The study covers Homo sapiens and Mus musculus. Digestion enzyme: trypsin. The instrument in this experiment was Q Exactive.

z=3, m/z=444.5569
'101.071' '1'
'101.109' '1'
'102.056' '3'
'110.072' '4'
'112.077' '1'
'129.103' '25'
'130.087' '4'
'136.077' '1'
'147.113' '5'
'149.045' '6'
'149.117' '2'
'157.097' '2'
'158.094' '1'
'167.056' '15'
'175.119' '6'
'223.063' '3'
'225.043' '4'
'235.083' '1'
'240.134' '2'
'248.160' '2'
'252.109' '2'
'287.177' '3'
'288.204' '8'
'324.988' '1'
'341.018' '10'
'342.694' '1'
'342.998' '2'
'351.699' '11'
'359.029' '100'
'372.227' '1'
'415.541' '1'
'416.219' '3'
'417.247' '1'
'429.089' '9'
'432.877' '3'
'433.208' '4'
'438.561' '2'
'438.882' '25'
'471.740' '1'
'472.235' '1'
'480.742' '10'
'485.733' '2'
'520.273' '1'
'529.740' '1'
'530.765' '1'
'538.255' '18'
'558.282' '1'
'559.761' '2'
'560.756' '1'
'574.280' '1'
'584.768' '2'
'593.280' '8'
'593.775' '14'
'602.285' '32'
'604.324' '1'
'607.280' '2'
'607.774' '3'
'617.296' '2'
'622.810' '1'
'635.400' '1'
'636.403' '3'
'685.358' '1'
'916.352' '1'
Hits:
  KQDEEERELR | 99%
Molecular formula: C53H90N18O22
Theoretical neutral mass: 1330.6477 Da
Precursor error: +0.9 ppm
Explained intensity: 39%
Cleavages seen: 9 of 9
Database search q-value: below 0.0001
Observed mass: 1330.649 Da
Order not shown by the fragments: none
Fragment matches: 101.07 -> imm Q; 101.11 -> a1; 102.06 -> imm E; 158.09 -> y1-NH3; 175.12 -> y1; 240.13 -> b2-NH3; 287.18 -> y4 2+; 288.20 -> y2; 342.69 -> y5-H2O 2+; 351.70 -> y5 2+; 416.22 -> y6 2+; 417.25 -> y3; 438.88 -> parent-NH3 3+; 471.74 -> y7-H2O 2+; 480.74 -> y7 2+; 529.74 -> y8-NH3 2+; 538.26 -> y8 2+; 593.28 -> y9-H2O 2+; 593.78 -> y9-NH3 2+; 602.29 -> y9 2+; 685.36 -> y5-NH3